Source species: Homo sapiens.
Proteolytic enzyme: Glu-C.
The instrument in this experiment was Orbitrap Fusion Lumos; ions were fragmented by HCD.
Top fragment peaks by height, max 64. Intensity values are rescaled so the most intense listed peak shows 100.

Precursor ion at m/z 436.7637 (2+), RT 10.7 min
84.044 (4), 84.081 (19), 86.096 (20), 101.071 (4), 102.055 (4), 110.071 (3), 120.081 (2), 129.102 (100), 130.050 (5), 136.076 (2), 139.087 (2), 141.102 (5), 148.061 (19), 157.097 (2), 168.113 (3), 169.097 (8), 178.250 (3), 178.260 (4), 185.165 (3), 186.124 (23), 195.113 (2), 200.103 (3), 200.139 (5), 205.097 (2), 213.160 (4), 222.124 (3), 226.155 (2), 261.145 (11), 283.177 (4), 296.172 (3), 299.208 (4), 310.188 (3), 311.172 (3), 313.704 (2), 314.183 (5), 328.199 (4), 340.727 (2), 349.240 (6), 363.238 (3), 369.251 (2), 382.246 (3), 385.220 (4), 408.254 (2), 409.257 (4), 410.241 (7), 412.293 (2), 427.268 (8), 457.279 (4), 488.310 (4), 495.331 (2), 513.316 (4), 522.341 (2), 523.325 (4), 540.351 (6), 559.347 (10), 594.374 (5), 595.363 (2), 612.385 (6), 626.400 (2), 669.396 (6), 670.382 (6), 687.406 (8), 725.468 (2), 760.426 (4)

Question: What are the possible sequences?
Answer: GKQAKVLE
Estimated confidence: firm

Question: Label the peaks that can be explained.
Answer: 148.061 (y1), 261.145 (y2), 488.310 (y4), 559.347 (y5), 687.406 (y6), 408.254 (y7++), 186.124 (b2), 314.183 (b3), 385.220 (b4), 513.316 (b5), 612.385 (b6), 725.468 (b7), 363.238 (b7++), 130.050 (y1-H2O), 669.396 (y6-H2O), 670.382 (y6-NH3), 168.113 (b2-H2O), 169.097 (b2-NH3), 296.172 (b3-H2O), 594.374 (b6-H2O), 595.363 (b6-NH3), 299.208 (internal AKV), 328.199 (internal KQA), 412.293 (internal AKVL), 427.268 (internal QAKV), 84.044 (E-H2O immonium), 84.081 (K-NH3 immonium), 86.096 (L/I immonium), 101.071 (Q immonium), 102.055 (E immonium)

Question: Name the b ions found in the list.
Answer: b2, b3, b4, b5, b6 and b7.

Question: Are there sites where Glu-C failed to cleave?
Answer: No missed sites.

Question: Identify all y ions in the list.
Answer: y1, y2, y4, y5, y6 and y7.

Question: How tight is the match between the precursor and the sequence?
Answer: Calculation gives m/z 436.7636, hence an error of +0.1 ppm.